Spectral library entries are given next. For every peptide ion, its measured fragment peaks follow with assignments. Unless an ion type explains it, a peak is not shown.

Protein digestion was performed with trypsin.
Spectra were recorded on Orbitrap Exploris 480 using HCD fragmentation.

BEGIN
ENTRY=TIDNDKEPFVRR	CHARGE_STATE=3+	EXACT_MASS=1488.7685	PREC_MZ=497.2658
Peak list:
[638.330,999] "y10++",[187.145,761] "a2+"
[580.817,293] "y9++",[175.121,265] "y1+"
[466.282,199] "y7++",[629.818,198] "y10-NH3++"
[102.056,151] "immonium E",[337.713,122] "y5++"
[560.343,94] "y4-NH3+",[674.418,87] "y5+"
[523.799,85] "y8++"
END
Reliability: 0.99

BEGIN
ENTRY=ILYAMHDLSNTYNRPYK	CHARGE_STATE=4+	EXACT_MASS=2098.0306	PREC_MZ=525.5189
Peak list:
[136.077,999] "immonium Y",[199.182,586] "a2+"
[624.967,429] "y15+++",[129.103,383] "y1-H2O+"
[754.376,353] "y12++",[315.169,321] "internal LSN"
[855.414,312] "y14++",[677.378,289] "y5+"
[110.072,262] "immonium H",[147.114,259] "y1+"
[207.115,226] "internal YA-CO",[819.893,215] "y13++"
[840.453,200] "y6+",[249.163,193] "internal LY-CO"
[685.849,188] "y11++",[503.256,175] "y12+++"
[235.111,160] "internal YA",[227.178,159] "b2+"
[130.088,152] "y1-NH3+",[662.664,150] "y16+++"
[592.332,140] "b5+",[547.271,135] "y13+++ isotope"
[519.259,134] "y8-H2O++",[745.868,131] "y12-NH3++"
[941.493,124] "y7+",[1370.692,124] "y11+"
[570.615,113] "y14+++",[546.937,111] "y13+++"
[277.158,106] "internal LY",[253.095,106] "internal HD"
[1142.576,103] "y9+",[297.159,100] "internal LSN-H2O"
[571.279,93] "b10-NH3++"
END
Reliability: 0.99